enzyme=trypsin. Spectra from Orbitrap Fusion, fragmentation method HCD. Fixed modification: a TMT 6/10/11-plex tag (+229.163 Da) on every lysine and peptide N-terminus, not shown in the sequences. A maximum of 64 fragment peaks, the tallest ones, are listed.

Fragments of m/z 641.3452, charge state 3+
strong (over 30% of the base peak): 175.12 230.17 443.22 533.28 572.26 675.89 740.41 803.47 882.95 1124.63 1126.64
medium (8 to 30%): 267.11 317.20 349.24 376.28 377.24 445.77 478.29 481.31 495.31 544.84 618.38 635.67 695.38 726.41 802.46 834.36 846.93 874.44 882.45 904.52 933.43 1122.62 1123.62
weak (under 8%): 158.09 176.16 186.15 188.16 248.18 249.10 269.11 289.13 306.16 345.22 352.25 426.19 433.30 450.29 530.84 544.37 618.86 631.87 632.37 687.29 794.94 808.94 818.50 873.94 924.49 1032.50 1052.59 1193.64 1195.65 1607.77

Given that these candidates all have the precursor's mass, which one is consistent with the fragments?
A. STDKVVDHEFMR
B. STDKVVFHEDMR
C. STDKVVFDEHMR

C. Counting the matched b and y ions gives 13 for A, 15 for B and 18 for C.

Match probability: 99%
Marked peaks:
158.09: y1-17
175.12: y1
230.17: whole tag
249.10: EH-18 internal
267.11: EH internal
269.11: HM internal
289.13: y2-17
306.16: y2
317.20: b1
426.19: y3-17
443.22: y3
445.77: b4^2
495.31: b5^2
533.28: b3
544.84: b6^2
572.26: y4
618.38: b7^2
635.67: precursor-17^3
675.89: b8^2
687.29: y5
695.38: y9^2
740.41: b9^2
808.94: b10^2
834.36: y6
933.43: y7
1032.50: y8